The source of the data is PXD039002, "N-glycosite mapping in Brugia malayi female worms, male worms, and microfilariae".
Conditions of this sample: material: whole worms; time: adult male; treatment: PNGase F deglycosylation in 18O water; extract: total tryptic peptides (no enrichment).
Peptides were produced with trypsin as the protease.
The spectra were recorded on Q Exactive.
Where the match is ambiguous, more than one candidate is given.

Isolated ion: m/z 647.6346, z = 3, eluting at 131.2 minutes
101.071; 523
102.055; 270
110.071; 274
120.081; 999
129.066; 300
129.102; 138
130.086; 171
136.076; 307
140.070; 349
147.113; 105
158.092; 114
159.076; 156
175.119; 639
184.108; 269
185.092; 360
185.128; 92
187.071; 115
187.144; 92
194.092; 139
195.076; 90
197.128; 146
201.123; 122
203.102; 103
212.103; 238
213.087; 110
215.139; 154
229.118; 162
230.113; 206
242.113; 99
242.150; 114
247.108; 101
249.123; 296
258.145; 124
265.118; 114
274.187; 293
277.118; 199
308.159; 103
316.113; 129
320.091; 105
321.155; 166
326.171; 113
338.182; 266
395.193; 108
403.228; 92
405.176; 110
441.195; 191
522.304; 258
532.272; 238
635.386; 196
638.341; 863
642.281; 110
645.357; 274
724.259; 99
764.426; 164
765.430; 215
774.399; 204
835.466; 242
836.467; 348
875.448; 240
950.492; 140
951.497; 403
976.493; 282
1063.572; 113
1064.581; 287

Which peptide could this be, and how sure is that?
FEQDGM(+15.99)LQTTELEEVR (prob. 99%)

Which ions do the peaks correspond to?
[(101.071, "immonium Q"), (102.055, "immonium E"), (120.081, "immonium F"), (158.092, "y1-17"), (175.119, "y1"), (249.123, "a2"), (274.187, "y2"), (277.118, "b2"), (320.091, "int. DGM(+15.99)"), (403.228, "y3"), (405.176, "b3"), (532.272, "y4"), (645.357, "y5"), (724.259, "b6"), (774.399, "y6"), (875.448, "y7"), (976.493, "y8")]
Likely co-fragmented peptide: QTLDAEIAIYR [z=2] - b2 230.113, y2 338.182, y4 522.304, y5 635.386, y6 764.426, y7 835.466, y8 950.492, y9 1063.572